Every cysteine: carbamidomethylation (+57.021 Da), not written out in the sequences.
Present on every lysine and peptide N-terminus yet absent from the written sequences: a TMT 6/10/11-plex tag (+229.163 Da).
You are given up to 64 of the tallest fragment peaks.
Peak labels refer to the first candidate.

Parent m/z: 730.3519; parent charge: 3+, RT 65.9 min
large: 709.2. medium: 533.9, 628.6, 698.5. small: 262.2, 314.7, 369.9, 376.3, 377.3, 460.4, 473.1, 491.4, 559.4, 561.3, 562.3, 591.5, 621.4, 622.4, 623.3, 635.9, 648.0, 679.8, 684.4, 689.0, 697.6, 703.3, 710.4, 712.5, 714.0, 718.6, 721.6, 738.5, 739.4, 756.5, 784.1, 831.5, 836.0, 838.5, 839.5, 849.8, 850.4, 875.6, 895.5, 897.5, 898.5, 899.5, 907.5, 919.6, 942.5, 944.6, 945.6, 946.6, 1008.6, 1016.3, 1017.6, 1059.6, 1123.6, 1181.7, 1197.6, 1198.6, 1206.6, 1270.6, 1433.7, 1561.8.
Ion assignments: y1 = 376.3, y5++ = 460.4, y2 = 491.4, y6++ = 533.9, b8++ = 562.3, y7++ = 591.5, b3 = 623.3, y3 = 628.6, y9-NH3++ or y9-H2O++ = 703.3, y4 = 756.5, y11++ = 784.1, b6 = 895.5, y5 = 919.6, b7 = 1008.6, b8 = 1123.6, y7 = 1181.7, b9 = 1270.6, b10 = 1433.7, b11 = 1561.8
Ranking: {"M(ox)MDSGQIDFYQHDK": 0.75, "MM(ox)DSGQIDFYQHDK": 0.25}
The doubt is over which residue is modified.
From protein: Glucocorticoid modulatory element-binding protein 1 (GMEB1, Q9Y692); Residues: 159-172; Precursor neutral mass: 2188.034 Da

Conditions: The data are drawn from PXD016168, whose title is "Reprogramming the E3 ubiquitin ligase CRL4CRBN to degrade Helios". Organism(s): Homo sapiens. Conditions of this sample: run type: fraction series; strain: Jurkat; material: cells; health: T-cell acute lymphoblastic leukemia cell line; time: 4 hours; tmt channels: vehicle (DMSO) x3, ALV1 1 µM, ALV2 1 µM; fraction: 16. Protease: trypsin. Tandem mass spectra were obtained on Orbitrap Fusion Lumos by means of CID fragmentation. Fragment tolerance: 0.5 m/z.